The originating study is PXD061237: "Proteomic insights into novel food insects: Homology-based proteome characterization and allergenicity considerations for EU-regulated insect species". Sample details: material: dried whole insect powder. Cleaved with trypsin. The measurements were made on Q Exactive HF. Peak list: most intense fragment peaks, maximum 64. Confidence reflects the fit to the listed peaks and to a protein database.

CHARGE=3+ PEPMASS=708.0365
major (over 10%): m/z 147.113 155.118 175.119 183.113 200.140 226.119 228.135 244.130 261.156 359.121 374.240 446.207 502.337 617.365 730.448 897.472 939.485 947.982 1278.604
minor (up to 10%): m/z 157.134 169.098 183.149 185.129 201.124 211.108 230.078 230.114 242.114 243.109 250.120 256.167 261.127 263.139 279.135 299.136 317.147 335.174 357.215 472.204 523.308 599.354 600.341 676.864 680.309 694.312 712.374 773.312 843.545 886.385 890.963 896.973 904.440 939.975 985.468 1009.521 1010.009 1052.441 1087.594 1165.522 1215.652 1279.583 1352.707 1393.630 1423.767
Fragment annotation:
* 147.113 = y1+ +K
* 261.156 = y2+ +N
* 374.240 = y3+ +L
* 502.337 = y4+ +K
* 617.365 = y5+ +N(deam)
* 730.448 = y6+ +I
* 1087.594 = y9+ +DEL
* 1215.652 = y10+ +Q
* 1352.707 = y11+ +H
* 676.864 = y11++
* 1423.767 = y12+ +A
* 712.374 = y12++
* 890.963 = y15++ +DEI
* 947.982 = y16++ +N
* 228.135 = b2+ +NL
* 244.130 = y2-NH3+
* 357.215 = y3-NH3+
* 600.341 = y5-NH3+
* 211.108 = b2-NH3+
* 200.140 = a2+
* 157.134 = internal-IA-CO
* 185.129 = internal-IA
* 230.078 = internal-ND
* 359.121 = internal-NDE
* 472.204 = internal-LNDE
Rank 1: NLNDEIAHQDELIN(deam)KLNK
How sure: 98%
Formula: C90H148N26O33
Monoisotopic mass: 2121.0702 Da
Precursor error: +8.2 ppm
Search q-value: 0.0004
Residues the ladder does not order: N1-L2, D4-I6, D10-L12